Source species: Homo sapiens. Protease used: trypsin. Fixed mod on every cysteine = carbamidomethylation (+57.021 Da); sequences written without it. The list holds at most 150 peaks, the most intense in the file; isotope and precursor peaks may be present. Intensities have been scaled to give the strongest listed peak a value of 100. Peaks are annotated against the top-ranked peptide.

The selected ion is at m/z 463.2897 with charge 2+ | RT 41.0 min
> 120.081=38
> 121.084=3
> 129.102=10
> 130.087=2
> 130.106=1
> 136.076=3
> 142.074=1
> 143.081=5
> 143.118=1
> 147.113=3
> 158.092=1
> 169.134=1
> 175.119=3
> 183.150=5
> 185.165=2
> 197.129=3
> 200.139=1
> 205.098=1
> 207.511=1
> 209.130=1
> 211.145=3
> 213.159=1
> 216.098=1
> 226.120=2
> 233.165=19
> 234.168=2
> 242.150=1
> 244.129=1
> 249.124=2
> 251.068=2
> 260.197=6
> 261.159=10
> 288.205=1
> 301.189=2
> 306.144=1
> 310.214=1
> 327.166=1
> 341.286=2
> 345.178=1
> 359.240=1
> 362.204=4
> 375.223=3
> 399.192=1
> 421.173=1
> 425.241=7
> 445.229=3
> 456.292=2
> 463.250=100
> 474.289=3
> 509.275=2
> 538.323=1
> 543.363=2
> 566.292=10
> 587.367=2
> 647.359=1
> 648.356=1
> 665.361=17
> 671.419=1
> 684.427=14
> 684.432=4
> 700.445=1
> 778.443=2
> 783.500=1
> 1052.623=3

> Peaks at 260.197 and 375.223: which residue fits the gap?
The peaks are 115.026 apart, matching asparagine (N) with deamidation with residue mass 115.027.

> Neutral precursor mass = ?
It is 924.565 Da, since (m/z − 1.00728) × 2 gives that value.

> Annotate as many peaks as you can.
y1-H2O 129.102 | y1-NH3 130.087 | y1-H2O isotope 130.106 | b2 143.081 | y1 147.113 | b3 242.150 | y2 260.197 | y3 375.223 | y4 474.289 | y5 587.367 | y6 684.427 | y7 783.500

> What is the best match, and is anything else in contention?
AAVPIVN[Deamidated]LK
How sure: confident, 99%

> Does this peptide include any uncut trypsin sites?
Zero.

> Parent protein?
Collagen alpha-1(XVIII) chain (COL18A1, P39060), residues 1638 to 1646.